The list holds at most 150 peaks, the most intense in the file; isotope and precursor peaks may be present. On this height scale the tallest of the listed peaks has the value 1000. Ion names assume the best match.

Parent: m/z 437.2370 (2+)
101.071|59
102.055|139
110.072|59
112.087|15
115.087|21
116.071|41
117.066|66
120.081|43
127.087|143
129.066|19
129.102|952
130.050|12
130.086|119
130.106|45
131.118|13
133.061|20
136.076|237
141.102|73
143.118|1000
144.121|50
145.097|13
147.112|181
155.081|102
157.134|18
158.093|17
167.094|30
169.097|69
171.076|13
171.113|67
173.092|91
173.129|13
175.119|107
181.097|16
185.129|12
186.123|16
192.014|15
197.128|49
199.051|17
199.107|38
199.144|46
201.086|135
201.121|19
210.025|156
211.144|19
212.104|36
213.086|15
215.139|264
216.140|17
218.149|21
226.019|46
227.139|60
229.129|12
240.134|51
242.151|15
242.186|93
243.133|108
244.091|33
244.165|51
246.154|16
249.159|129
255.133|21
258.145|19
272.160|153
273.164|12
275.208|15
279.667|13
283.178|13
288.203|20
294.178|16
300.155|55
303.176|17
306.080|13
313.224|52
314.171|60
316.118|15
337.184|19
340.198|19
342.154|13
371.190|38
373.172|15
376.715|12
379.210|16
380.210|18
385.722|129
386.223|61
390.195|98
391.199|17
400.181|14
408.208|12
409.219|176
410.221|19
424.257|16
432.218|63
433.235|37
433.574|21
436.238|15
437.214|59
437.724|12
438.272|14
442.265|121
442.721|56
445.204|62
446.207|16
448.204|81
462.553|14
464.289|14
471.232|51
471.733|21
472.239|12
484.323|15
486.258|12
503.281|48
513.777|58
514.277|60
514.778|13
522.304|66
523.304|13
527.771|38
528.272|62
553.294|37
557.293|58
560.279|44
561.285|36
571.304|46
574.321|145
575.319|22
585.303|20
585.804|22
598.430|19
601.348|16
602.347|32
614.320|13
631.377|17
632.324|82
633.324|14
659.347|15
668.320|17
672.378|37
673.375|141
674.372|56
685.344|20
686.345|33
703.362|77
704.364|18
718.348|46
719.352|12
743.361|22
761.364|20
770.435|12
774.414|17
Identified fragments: 102.055 Imm-E, 129.102 y1-H2O, 130.086 y1-NH3, 130.106 y1-H2O iso1, 143.118 a1, 144.121 a1 iso1, 147.112 y1, 171.113 b1, 258.145 y2-H2O, 272.160 a2, 273.164 a2 iso1, 300.155 b2, 314.171 int(EAL), 371.190 b3, 373.172 y3-NH3, 390.195 y3, 391.199 y3 iso1, 486.258 y4-NH3, 503.281 y4, 557.293 y5-NH3, 574.321 y5, 575.319 y5 iso1, 685.344 y6-H2O, 703.362 y6, 704.364 y6 iso1
Best match: [Carbamidomethyl]-IEALNEK [weak, 60%]

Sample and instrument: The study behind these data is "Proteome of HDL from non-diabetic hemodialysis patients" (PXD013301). Sample: Homo sapiens. Conditions of this sample: material: HDL from plasma; clinical group: hemodialysis, non-diabetic. Digestion of the proteins employed trypsin. These spectra were measured on Q Exactive.